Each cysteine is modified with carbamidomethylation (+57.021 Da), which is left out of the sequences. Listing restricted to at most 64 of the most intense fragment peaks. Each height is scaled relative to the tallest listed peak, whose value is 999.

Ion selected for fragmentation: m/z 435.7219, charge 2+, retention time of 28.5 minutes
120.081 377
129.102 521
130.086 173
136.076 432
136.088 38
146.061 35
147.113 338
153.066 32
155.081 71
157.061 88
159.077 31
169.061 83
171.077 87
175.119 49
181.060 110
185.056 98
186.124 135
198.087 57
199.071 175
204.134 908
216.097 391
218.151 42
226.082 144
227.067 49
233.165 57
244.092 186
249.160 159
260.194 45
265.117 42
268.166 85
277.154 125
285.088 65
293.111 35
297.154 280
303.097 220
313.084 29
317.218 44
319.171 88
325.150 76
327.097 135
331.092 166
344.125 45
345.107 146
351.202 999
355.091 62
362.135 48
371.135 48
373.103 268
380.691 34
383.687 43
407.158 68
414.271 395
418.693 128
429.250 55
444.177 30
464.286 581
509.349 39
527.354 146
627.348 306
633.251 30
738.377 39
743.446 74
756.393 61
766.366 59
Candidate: NEYLFGK
Probability: 99%
Modifications: none
Theoretical neutral mass: 869.4283 Da
Intensity explained: 61%
Cleavages seen: 6 of 6
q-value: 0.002
Observed mass: 869.429 Da
Peak annotations:
mz,ion
120.081,immonium F
129.102,y1-H2O
130.086,y1-NH3
136.076,immonium Y
147.113,y1
186.124,y2-H2O
204.134,y2
216.097,a2
226.082,b2-H2O
227.067,b2-NH3
244.092,b2
249.160,YL-CO internal
265.117,EY-CO internal
277.154,YL internal
293.111,EY internal
351.202,y3
407.158,b3
464.286,y4
627.348,y5
738.377,y6-H2O
756.393,y6

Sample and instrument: This one is from Olea europaea subsp. europaea. Experimental condition: strain: cultivar Galega vulgar, embryogenic line; material: conditioned culture medium (secretome). Cleaved with trypsin. The measurements were made on Orbitrap Exploris 240.